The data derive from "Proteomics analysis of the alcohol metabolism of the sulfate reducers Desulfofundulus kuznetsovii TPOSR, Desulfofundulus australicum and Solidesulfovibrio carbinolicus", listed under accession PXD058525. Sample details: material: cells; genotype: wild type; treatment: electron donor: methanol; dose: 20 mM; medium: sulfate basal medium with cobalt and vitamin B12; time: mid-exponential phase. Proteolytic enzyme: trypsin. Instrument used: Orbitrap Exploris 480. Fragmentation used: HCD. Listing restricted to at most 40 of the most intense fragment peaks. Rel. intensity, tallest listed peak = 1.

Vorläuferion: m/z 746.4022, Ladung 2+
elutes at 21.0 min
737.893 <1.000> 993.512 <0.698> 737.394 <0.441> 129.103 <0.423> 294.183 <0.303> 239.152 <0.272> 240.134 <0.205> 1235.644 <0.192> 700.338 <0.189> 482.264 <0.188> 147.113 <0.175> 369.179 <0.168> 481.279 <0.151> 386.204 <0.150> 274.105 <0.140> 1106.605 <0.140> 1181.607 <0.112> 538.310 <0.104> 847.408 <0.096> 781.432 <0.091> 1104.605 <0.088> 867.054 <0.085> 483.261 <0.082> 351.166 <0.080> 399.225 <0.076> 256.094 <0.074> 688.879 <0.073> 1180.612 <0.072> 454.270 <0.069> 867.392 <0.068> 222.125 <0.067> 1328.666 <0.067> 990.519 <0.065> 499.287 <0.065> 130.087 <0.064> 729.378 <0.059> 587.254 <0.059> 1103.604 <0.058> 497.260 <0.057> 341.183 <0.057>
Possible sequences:
1. QKELPDKDMIFK (0.99)
Modifications: none; Chemical formula: C67H110N16O20S; Theoretical neutral mass: 1490.7803 Da; Intensity explained: 82%; Bond coverage: 7 of 11; From protein: Chemotaxis protein CheV (C3Y92_12830, A0A4V0YQZ9); Location: 179-190; Observed mass: 1490.790 Da; Residues the ladder does not order: Q1-K2, P5-D6, K7-D8, M9-I10
Ions assigned: y1-H2O 129.103, y1-NH3 130.087, y1 147.113, b2-H2O 239.152, b2-NH3 240.134, y2 294.183, int. PDK 341.183, b3-NH3 369.179, b3 386.204, int. LPDK 454.270, b4-H2O 481.279, b4-NH3 482.264, y8++ 497.260, b4 499.287, y4 538.310, int. PDKDM 587.254, int. PDKDMI 700.338, p-H2O++ 737.394, p-NH3++ 737.893, y6 781.432, y8 993.512, y9 1106.605, b10-H2O 1180.612, y10 1235.644, b11-NH3 1328.666